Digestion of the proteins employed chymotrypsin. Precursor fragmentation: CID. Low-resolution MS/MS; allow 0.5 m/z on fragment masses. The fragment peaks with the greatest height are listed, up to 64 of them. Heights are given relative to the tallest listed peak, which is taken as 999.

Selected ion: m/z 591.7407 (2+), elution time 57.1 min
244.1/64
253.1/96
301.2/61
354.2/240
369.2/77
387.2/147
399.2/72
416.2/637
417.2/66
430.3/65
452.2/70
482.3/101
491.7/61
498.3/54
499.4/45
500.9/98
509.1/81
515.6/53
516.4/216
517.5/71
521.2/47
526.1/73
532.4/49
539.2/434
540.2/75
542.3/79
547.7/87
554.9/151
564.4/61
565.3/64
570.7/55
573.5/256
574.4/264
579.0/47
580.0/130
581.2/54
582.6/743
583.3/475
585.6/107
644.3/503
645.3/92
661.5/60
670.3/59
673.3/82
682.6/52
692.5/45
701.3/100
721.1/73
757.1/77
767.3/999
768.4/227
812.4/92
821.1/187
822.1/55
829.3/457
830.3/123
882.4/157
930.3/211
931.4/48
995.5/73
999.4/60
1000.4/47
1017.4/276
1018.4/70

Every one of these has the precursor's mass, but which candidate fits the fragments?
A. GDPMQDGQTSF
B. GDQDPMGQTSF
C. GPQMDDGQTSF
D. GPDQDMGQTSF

GDQDPMGQTSF, labeled B.

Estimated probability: 99%
Peak assignments: 253.1 (y2), 301.2 (b3), 354.2 (y3), 399.2 (b4-NH3), 416.2 (b4), 417.2 (b4 iso1), 482.3 (y4), 521.2 (y5-H2O), 539.2 (y5), 540.2 (y5 iso1), 582.6 (prec-H2O^2), 644.3 (b6), 645.3 (b6 iso1), 670.3 (y6), 673.3 (a7), 701.3 (b7), 767.3 (y7), 768.4 (y7 iso1), 829.3 (b8), 830.3 (b8 iso1), 882.4 (y8), 930.3 (b9), 931.4 (b9 iso1), 999.4 (b10-H2O), 1017.4 (b10), 1018.4 (b10 iso1)